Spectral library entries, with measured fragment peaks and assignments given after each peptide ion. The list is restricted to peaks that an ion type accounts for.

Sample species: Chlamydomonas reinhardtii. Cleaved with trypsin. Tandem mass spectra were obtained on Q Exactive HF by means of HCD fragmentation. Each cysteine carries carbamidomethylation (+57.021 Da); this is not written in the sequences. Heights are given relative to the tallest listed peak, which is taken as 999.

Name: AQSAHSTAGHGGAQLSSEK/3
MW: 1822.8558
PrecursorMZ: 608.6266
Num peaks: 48
101.071 50 imm(Q)
110.072 999 imm(H)
129.102 309 y1-H2O
130.086 255 y1-NH3
147.113 316 y1
172.108 56 a2
173.093 104 y3-H2O++
183.076 362 b2-NH3
186.088 100 internal-GGA
200.103 542 b2
209.103 84 internal-AH
216.097 56 internal-QS
225.099 106 internal-HS
258.146 114 y2-H2O
269.125 155 b3-H2O
276.155 85 y2
278.123 81 internal-SAH-H2O
287.135 131 b3
296.135 183 internal-SAH
340.161 51 b4-H2O
363.188 122 y3
432.204 52 y4-H2O
450.218 228 y4
467.233 55 a5
495.233 82 b5
507.252 126 y10++
531.738 115 b12++
535.763 63 y11++
542.259 74 y17+++
563.307 105 y5
567.261 83 b13++
631.286 164 b14++
656.314 51 y14-H2O++
665.322 174 y14++
722.333 56 b16-H2O++
724.846 80 y15-H2O++
733.852 168 y15++
769.366 53 y16++
793.357 53 b9-H2O
803.881 89 y17-H2O++
811.370 155 b9
812.886 166 y17++
813.388 223 y17++ isotope
819.419 146 y8
876.442 435 y9
1013.493 60 y10
1070.515 74 y11
1141.559 54 y12
Probability correct: 0.99

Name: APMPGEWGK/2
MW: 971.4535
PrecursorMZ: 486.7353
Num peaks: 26
104.053 392 imm(M)
129.102 208 y1-H2O
130.086 69 y1-NH3
141.102 666 a2
147.112 180 y1
159.092 51 imm(W)
169.097 643 b2
186.123 34 y2-H2O
187.107 33 y2-NH3
204.134 99 y2
282.128 107 b3-H2O
284.124 219 internal-PGE
300.137 49 b3
337.169 238 y6++
373.149 37 internal-GEW
390.214 296 y3
442.209 75 y8-H2O++
451.216 28 y8++
470.204 126 internal-PGEW
501.242 30 y4-H2O
519.255 36 y4
527.222 59 internal-PGEWG
576.277 128 y5
655.323 88 y6-H2O
673.330 999 y6
804.369 165 y7
Probability correct: 0.99